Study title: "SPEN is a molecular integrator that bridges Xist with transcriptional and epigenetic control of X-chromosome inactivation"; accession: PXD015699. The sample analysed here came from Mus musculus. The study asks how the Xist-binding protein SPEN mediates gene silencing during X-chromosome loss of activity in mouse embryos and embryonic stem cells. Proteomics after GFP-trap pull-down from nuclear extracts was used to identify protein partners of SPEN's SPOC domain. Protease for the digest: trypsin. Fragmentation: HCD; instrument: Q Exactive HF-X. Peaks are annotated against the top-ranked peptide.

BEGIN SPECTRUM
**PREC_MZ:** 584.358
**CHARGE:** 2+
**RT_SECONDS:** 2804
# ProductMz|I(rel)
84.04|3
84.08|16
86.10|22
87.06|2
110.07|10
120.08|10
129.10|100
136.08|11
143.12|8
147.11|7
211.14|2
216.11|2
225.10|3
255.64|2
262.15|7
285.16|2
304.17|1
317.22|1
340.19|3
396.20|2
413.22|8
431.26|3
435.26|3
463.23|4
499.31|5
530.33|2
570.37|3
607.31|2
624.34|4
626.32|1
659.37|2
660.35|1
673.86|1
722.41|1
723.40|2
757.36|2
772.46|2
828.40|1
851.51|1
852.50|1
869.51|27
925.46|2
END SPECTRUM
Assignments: 147.11 y1, 317.22 y3, 431.26 y4, 530.33 y5, 659.37 y6, 772.46 y7, 869.51 y8, 435.26 y8 2+, 499.31 y9 2+, 851.51 b8, 129.10 y1-H2O, 143.12 a2, 340.19 int(PLE), 624.34 int(PLEVNA), 84.04 E-H2O immonium, 84.08 K-NH3 immonium, 86.10 L/I immonium, 87.06 N immonium
Proposed sequence: GLKPLEVNAVK (99%)
Modifications: none
Molecular formula: C53H94N14O15
From protein: U4/U6.U5 tri-snRNP-associated protein 1 (Sart1, Q9Z315)
Taxon: Mus musculus